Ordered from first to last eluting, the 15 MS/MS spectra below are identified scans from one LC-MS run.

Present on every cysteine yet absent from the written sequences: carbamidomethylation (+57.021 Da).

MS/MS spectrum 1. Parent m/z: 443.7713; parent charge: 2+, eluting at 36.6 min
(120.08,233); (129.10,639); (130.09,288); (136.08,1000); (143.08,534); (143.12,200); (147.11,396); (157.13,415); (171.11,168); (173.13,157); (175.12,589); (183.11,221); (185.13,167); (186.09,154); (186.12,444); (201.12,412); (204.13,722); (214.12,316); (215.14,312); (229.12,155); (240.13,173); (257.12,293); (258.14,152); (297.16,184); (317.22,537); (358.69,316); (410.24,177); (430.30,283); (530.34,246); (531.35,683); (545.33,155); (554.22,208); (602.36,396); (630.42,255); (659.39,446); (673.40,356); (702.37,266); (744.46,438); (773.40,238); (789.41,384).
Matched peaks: 204.13 y2 | 531.35 y5 | 129.10 y1-H2O | 317.22 y3 | 143.08 b2 | 186.12 y2-H2O | 744.46 y7 | 147.11 y1 | 257.12 b3 | 130.09 y1-NH3 | 430.30 y4 | 630.42 y6
Top candidate: AANVTLIGK
Reliability: 99%
Other contenders: none close
Calculated monoisotopic mass: 885.5284 Da; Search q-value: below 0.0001

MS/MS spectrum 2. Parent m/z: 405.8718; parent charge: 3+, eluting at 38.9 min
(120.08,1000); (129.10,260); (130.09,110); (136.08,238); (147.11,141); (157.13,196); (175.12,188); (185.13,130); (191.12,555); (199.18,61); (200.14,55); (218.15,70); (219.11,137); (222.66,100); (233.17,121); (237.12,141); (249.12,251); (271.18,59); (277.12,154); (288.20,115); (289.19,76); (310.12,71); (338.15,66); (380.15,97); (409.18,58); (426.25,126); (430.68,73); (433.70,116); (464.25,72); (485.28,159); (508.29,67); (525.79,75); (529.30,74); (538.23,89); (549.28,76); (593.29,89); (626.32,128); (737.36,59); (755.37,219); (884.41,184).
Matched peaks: 120.08 F immonium | 191.12 AF-CO internal | 129.10 y1-H2O | 249.12 FE-CO internal | 755.37 y7 | 157.13 a2 | 884.41 y8 | 277.12 FE internal | 147.11 y1 | 219.11 AF internal | 185.13 b2 | 626.32 y6 | 426.25 y4 | 433.70 y8-H2O 2+ | 130.09 y1-NH3 | 289.19 y3 | 218.15 y2 | 338.15 AEH internal | 737.36 y7-H2O | 271.18 y3-H2O | 409.18 AEHA internal | 200.14 y2-H2O
Top candidate: IAFEEAEHAAK
Reliability: 99%
Other contenders: none close
Calculated monoisotopic mass: 1214.5932 Da; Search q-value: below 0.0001

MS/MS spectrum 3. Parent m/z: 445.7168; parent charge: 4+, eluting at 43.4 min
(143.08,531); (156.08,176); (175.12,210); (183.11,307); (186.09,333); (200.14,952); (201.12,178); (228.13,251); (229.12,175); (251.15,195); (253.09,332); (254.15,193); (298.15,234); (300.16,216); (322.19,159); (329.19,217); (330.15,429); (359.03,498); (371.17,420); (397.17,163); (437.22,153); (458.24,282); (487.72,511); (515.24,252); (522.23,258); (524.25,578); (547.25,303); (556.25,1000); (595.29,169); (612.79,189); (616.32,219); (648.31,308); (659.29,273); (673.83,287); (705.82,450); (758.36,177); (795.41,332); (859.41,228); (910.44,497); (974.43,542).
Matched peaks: 556.25 y9 2+ | 200.14 NL-CO internal | 524.25 y9-CH4SO 2+ | 974.43 y8 | 143.08 b2 | 487.72 y8 2+ | 910.44 y8-CH4SO | 705.82 y12 2+ | 330.15 y5 2+ | 371.17 y9 3+ | 186.09 AN internal | 253.09 HD internal | 795.41 y7-CH4SO | 648.31 y11 2+ | 183.11 TV-H2O internal | 547.25 y9-H2O 2+ | 673.83 y12-CH4SO 2+ | 458.24 y4-CH4SO | 659.29 y5 | 522.23 y4 | 228.13 NL internal | 298.15 y5-CH4SO 2+ | 859.41 y7 | 616.32 y11-CH4SO 2+ | 329.19 y3-CH4SO | 300.16 LDA internal | 175.12 y1 | 251.15 IH internal | 612.79 y10 2+ | 201.12 TV internal | 758.36 y6 | 229.12 LD internal | 595.29 y5-CH4SO | 322.19 AIH internal | 437.22 DAIH internal
Top candidate: AANLDAIHDTVHEM(+15.99)AR
Reliability: 99%
Other contenders: none close
Calculated monoisotopic mass: 1778.8370 Da; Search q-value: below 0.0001

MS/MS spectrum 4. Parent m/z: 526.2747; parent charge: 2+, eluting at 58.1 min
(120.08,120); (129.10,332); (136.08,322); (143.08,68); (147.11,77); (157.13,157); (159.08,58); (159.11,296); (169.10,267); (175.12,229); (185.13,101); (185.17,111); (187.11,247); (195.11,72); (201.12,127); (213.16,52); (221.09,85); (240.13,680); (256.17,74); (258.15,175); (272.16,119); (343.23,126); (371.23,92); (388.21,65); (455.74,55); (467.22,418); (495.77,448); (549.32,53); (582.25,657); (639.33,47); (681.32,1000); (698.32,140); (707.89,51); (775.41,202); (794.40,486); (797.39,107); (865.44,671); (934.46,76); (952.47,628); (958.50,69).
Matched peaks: 681.32 y5 | 240.13 b3-H2O | 865.44 y7 | 582.25 y4 | 952.47 y8 | 794.40 y6 | 467.22 y3 | 136.08 Y immonium | 159.11 a2 | 169.10 b2-H2O | 187.11 b2 | 175.12 y1 | 258.15 b3 | 157.13 AL-CO internal | 343.23 a4 | 272.16 SAL internal | 185.17 LV-CO internal | 185.13 AL internal | 371.23 b4 | 934.46 y8-H2O | 159.08 SA internal | 213.16 LV internal
Top candidate: VSALVDYER
Reliability: 99%
Other contenders: none close
Calculated monoisotopic mass: 1050.5346 Da; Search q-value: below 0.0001

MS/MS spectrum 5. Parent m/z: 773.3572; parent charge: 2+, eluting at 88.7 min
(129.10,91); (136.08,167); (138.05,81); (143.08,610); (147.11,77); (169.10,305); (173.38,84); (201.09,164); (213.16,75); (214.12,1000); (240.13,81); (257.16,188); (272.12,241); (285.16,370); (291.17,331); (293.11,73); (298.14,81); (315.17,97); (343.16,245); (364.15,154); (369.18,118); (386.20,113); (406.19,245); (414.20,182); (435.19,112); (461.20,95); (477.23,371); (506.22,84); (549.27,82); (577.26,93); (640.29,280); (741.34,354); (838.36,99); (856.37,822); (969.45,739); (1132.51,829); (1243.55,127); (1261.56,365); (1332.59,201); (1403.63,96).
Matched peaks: 214.12 b3 | 1132.51 y10 | 856.37 y8 | 969.45 y9 | 143.08 b2 | 477.23 y5 | 285.16 b4 | 1261.56 y11 | 741.34 y7 | 291.17 y3 | 640.29 y6 | 406.19 y4 | 343.16 AAAE internal | 272.12 AAE internal | 1332.59 y12 | 257.16 a4 | 414.20 b5 | 136.08 Y immonium | 201.09 AE internal | 364.15 AEY internal | 1243.55 y11-H2O | 386.20 a5 | 435.19 AAEY internal | 838.36 y8-H2O | 1403.63 y13 | 577.26 b6 | 129.10 y1-H2O | 549.27 a6 | 147.11 y1 | 293.11 EY internal
Top candidate: AAAAEYLDTYADGSK
Reliability: 99%
Other contenders: none close
Calculated monoisotopic mass: 1544.6995 Da; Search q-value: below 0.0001

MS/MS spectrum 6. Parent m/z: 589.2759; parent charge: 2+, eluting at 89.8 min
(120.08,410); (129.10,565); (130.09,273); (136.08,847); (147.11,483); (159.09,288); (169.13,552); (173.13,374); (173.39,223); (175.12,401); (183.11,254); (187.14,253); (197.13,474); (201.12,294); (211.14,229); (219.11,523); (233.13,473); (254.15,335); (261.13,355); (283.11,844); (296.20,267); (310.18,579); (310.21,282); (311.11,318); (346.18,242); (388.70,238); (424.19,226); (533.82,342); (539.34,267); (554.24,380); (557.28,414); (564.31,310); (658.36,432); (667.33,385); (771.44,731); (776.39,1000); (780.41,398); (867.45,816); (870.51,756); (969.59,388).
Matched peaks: 136.08 Y immonium | 283.11 a2 | 867.45 y7 | 310.18 y2 | 129.10 y1-H2O | 147.11 y1 | 557.28 prec-CH4SO 2+ | 780.41 y6 | 667.33 y5 | 554.24 y4 | 311.11 b2 | 130.09 y1-NH3
Top candidate: M(+15.99)YSLIDEYK
Reliability: 99%
Other contenders: none close
Calculated monoisotopic mass: 1176.5373 Da; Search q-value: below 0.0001

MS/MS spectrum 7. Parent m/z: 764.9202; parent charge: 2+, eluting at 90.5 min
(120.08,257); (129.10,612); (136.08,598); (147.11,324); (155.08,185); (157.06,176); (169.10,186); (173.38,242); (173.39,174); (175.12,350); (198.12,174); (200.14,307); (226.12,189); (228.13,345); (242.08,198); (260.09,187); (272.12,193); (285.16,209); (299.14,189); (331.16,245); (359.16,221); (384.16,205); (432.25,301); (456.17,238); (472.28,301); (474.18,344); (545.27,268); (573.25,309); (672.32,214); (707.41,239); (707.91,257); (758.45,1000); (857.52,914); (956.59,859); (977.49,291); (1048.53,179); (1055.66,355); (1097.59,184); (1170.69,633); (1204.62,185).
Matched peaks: 758.45 y7 | 857.52 y8 | 956.59 y9 | 1170.69 y11 | 129.10 y1-H2O | 1055.66 y10 | 474.18 b5 | 147.11 y1 | 573.25 b6 | 432.25 y4 | 707.91 y14 2+ isotope | 331.16 a4 | 707.41 y14 2+ | 456.17 b5-H2O | 359.16 b4 | 672.32 b7 | 242.08 b3-H2O | 272.12 GVD internal | 260.09 b3 | 1097.59 b11
Top candidate: DSGVDVVVGLRPTSK
Reliability: 99%
Other contenders: none close
Calculated monoisotopic mass: 1527.8257 Da; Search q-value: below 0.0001

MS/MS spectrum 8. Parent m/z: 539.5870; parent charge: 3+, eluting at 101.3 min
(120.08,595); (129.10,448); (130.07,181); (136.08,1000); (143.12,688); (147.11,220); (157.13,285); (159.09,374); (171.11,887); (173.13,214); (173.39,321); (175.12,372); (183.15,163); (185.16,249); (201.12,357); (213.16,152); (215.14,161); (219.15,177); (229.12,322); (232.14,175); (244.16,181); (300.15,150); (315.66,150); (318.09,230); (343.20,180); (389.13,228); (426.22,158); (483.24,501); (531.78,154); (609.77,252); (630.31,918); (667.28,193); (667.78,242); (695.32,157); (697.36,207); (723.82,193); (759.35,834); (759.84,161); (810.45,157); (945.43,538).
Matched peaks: 630.31 y6 | 171.11 b2 | 759.35 y7 | 143.12 a2 | 120.08 F immonium | 945.43 y8 | 483.24 y5 | 159.09 W immonium | 175.12 y1 | 201.12 LD-CO internal | 229.12 LD internal | 609.77 y11 2+ | 667.78 y12 2+ isotope | 318.09 DSD internal | 389.13 DSDA internal | 667.28 y12 2+ | 723.82 y13 2+ | 232.14 y2 | 426.22 y4 | 300.15 ALD internal | 315.66 y6 2+
Top candidate: VALDSDAWEFGGHGR
Reliability: 99%
Other contenders: none close
Calculated monoisotopic mass: 1615.7379 Da; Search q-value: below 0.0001

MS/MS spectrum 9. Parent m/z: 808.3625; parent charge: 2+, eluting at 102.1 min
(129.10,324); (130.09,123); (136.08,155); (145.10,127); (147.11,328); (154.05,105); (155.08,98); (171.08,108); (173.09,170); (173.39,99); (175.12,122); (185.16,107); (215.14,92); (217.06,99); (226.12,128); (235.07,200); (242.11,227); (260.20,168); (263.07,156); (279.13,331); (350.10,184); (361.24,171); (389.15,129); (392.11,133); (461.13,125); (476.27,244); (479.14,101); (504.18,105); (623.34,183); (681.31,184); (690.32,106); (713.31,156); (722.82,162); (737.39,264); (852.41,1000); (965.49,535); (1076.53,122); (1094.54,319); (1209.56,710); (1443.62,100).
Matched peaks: 852.41 y7 | 1209.56 y10 | 965.49 y8 | 147.11 y1 | 129.10 y1-H2O | 1094.54 y9 | 737.39 y6 | 476.27 y4 | 242.11 b3-H2O | 235.07 SM(+15.99) internal | 350.10 SM(+15.99)D internal | 623.34 y5 | 361.24 y3 | 173.09 b2 | 260.20 y2 | 263.07 M(+15.99)D internal | 713.31 y12-H2O 2+ | 392.11 M(+15.99)DE internal | 389.15 b4-H2O | 145.10 a2 | 130.09 y1-NH3 | 1076.53 y9-H2O | 504.18 b5-H2O | 479.14 SM(+15.99)DE internal | 1443.62 y12 | 217.06 SM(+15.99)-H2O internal | 155.08 b2-H2O | 215.14 TL internal
Top candidate: ATSM(+15.99)DEIDNFDTLK
Reliability: 99%
Other contenders: none close
Calculated monoisotopic mass: 1614.7083 Da; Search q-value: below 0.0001

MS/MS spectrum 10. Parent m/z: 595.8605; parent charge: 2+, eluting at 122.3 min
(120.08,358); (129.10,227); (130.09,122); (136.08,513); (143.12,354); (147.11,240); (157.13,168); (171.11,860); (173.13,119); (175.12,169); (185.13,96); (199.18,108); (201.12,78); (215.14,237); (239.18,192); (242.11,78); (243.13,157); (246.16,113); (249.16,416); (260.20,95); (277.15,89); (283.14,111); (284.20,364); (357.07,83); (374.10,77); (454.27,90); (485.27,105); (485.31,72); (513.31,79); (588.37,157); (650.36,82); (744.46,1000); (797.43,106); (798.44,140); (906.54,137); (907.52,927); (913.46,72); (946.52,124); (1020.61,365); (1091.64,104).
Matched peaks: 744.46 y7 | 907.52 y8 | 171.11 b2 | 136.08 Y immonium | 249.16 LY-CO internal | 1020.61 y9 | 284.20 b3 | 143.12 a2 | 147.11 y1 | 215.14 TL internal | 129.10 y1-H2O | 157.13 AL-CO internal | 588.37 y5 | 130.09 y1-NH3 | 1091.64 y10 | 185.13 AL internal | 260.20 y2 | 454.27 y8 2+ | 277.15 LY internal
Top candidate: VALYGVNTLIK
Reliability: 99%
Other contenders: none close
Calculated monoisotopic mass: 1189.7071 Da; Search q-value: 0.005

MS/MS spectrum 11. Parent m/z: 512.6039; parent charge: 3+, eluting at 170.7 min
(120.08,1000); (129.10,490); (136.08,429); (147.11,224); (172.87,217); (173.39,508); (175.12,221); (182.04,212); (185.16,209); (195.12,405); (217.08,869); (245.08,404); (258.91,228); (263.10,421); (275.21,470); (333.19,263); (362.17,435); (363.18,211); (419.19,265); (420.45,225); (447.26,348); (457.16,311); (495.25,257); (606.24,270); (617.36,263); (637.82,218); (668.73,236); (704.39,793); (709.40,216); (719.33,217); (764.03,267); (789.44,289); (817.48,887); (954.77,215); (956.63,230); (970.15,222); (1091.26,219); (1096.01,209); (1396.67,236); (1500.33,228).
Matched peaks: 120.08 F immonium | 817.48 y8 | 217.08 a2 | 704.39 y7 | 129.10 y1-H2O | 275.21 y2 | 362.17 FDV internal | 263.10 FD internal | 245.08 b2 | 447.26 y4 | 606.24 b5 | 617.36 y6 | 147.11 y1 | 719.33 b6
Top candidate: DEFDVILSAVGDKK
Reliability: 99%
Other contenders: none close
Calculated monoisotopic mass: 1534.7879 Da; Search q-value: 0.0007

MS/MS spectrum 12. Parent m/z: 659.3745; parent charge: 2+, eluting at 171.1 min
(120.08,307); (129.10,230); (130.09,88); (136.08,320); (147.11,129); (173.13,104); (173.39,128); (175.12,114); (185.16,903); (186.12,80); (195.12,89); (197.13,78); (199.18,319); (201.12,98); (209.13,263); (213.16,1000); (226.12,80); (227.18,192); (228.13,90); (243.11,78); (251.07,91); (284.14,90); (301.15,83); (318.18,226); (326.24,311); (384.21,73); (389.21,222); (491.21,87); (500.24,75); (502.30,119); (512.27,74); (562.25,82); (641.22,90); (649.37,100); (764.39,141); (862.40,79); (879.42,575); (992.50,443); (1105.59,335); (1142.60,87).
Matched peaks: 213.16 b2 | 185.16 a2 | 879.42 y8 | 992.50 y9 | 1105.59 y10 | 199.18 LL-CO internal | 326.24 b3 | 120.08 F immonium | 129.10 y1-H2O | 318.18 y3 | 389.21 y4 | 227.18 LL internal | 764.39 y7 | 147.11 y1 | 502.30 y5 | 649.37 y6 | 130.09 y1-NH3 | 491.21 IDDF internal | 301.15 y3-NH3 | 186.12 y2-H2O | 862.40 y8-NH3 | 243.11 ANG internal
Top candidate: VLLIDDFLANGK
Reliability: 99%
Other contenders: none close
Calculated monoisotopic mass: 1316.7340 Da; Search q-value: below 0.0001

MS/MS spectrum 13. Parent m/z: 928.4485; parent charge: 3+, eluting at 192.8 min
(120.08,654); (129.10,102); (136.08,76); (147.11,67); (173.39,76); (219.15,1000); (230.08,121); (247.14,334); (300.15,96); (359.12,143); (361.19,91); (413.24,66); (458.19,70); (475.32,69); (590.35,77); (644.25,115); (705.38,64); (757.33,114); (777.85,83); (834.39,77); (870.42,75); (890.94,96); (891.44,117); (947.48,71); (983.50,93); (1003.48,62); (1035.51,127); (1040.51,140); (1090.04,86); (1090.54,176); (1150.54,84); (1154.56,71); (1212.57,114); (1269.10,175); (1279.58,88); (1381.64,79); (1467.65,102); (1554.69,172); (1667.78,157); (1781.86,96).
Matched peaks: 219.15 a2 | 120.08 F immonium | 247.14 b2 | 1090.54 y20 2+ isotope | 1269.10 y23 2+ | 1554.69 y14 | 1667.78 y15 | 359.12 NDE internal | 1040.51 y19 2+ | 1035.51 y9 | 230.08 ND internal | 891.44 y16 2+ isotope | 129.10 y1-H2O | 1467.65 y13 | 300.15 DAI internal | 890.94 y16 2+ | 361.19 b3 | 1279.58 y11 | 1090.04 y20 2+ | 1150.54 y10 | 777.85 y14 2+ | 590.35 y5 | 834.39 y15 2+ | 1154.56 y21 2+ | 947.48 y17 2+ | 458.19 VNDE internal | 475.32 y4 | 147.11 y1 | 413.24 DAII internal | 705.38 y6 | 1003.48 b9
Top candidate: FVNDEVDAIILSSTEDSGWDDSLKK
Reliability: 99%
Other contenders: none close
Calculated monoisotopic mass: 2782.3185 Da; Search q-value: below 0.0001

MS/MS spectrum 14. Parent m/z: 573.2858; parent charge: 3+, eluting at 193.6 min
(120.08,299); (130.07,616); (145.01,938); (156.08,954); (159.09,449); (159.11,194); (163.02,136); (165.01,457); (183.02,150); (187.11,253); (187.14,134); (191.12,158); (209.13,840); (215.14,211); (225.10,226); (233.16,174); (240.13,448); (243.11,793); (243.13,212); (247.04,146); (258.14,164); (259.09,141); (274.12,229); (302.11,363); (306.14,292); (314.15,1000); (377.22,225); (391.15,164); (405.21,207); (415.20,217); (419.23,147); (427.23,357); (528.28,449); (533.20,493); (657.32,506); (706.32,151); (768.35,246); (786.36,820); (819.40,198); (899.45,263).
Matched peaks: 314.15 y3 | 156.08 y1 | 786.36 y7 | 243.11 y2 | 657.32 y6 | 159.09 W immonium | 528.28 y5 | 240.13 b3-H2O | 302.11 DW internal | 427.23 y4 | 120.08 F immonium | 306.14 SAF internal | 899.45 y8 | 187.11 b2 | 768.35 y7-H2O | 274.12 DW-CO internal | 225.10 y2-H2O | 377.22 a4 | 415.20 IDW internal | 243.13 IE internal | 215.14 TI internal | 405.21 b4 | 819.40 b7 | 159.11 a2 | 258.14 b3 | 419.23 SAFI internal | 259.09 EE internal | 187.14 TI-CO internal
Top candidate: VSAFIDWIEETIASH
Reliability: 99%
Other contenders: none close
Calculated monoisotopic mass: 1716.8359 Da; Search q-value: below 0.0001

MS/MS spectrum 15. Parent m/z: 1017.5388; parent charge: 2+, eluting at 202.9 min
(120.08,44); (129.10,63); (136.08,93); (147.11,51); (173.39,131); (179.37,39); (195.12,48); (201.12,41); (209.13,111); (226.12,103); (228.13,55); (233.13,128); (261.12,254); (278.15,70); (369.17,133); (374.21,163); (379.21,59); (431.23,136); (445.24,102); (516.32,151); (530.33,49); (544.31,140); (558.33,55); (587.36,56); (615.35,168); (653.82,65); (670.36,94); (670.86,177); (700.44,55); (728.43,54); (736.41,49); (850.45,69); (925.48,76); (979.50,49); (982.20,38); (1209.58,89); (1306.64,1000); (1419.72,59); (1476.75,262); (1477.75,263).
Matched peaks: 1306.64 y11 | 1477.75 y13 isotope | 1476.75 y13 | 261.12 PY internal | 615.35 b6 | 374.21 LPY internal | 544.31 PYLGL internal | 431.23 PYLG internal | 233.13 PY-CO internal | 445.24 b4 | 136.08 Y immonium | 1209.58 y10 | 925.48 y16 2+ | 850.45 y7 | 653.82 y11 2+ | 1419.72 y12 | 379.21 y3 | 587.36 a6 | 700.44 a7 | 558.33 b5 | 728.43 b7 | 979.50 y8 | 736.41 y6 | 530.33 a5 | 120.08 F immonium
Top candidate: ALPYLGLPTEENPFLGFR
Reliability: 99%
Other contenders: none close
Calculated monoisotopic mass: 2033.0622 Da; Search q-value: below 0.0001

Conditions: Label-free metaproteomics of stool microbes from healthy volunteers and ulcerative colitis patients, run in parallel with 16S rRNA sequencing, to find proteins differing between the groups. A subset of samples was also enriched with a biotinylated fluorophosphonate probe to profile active serine hydrolases. Fecal microbes isolated by differential centrifugation; triflic acid protein extraction, reduction, alkylation, trypsin digestion (or FP-probe streptavidin enrichment); C18 desalting; 4 h nano C18 gradient; Orbitrap Fusion DDA, MS1 120K, MS2 30K. Digestion enzyme: trypsin. MS instrument: Orbitrap Fusion | fragmentation: HCD.